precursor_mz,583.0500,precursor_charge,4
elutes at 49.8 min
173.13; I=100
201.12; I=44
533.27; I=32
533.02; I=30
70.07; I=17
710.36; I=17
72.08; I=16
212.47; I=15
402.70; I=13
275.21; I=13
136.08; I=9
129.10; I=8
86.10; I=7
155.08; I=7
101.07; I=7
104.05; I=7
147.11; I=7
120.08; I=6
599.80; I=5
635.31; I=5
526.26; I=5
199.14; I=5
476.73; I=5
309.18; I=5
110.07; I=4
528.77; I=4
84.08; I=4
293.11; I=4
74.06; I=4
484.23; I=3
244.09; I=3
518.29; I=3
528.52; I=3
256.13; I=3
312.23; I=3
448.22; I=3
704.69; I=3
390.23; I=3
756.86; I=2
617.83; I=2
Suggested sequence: TVPGTSQTSVHGVFAAGDVQDKK (0.90)
Modified residues: none
Molecular formula: C100H161N29O35
Monoisotopic mass: 2328.1710 Da
Precursor mass error: -0.0 ppm
Protein: Thioredoxin reductase (CNAG_05847, J9VRX9)
Measured neutral mass: 2328.171 Da
Order taken from the database: T1-V2, P3-H11, G12-D18
Labelled peaks: immonium P at 70.07 | immonium V at 72.08 | y1^2 at 74.06 | immonium K-NH3 at 84.08 | immonium Q at 101.07 | immonium H at 110.07 | immonium F at 120.08 | y1-H2O at 129.10 | y1 at 147.11 | int(PG) at 155.08 | a2 at 173.13 | b2 at 201.12 | int(QD) at 244.09 | int(PGT) at 256.13 | y2 at 275.21 | y5^2 at 309.18 | y3 at 390.23 | y4 at 518.29 | y21^4 at 533.02 | y21^4 isotope at 533.27 | y12^2 at 617.83 | y21^3 at 710.36

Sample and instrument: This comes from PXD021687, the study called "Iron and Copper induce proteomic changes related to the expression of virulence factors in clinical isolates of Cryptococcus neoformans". The specimen is from Cryptococcus neoformans VNI. The sample: strain: clinical isolate 2807 (VNI); material: cytoplasmic protein extract of yeast cells; medium: minimal medium. Digestion of the proteins employed trypsin. Mass spectrometer: Q Exactive HF.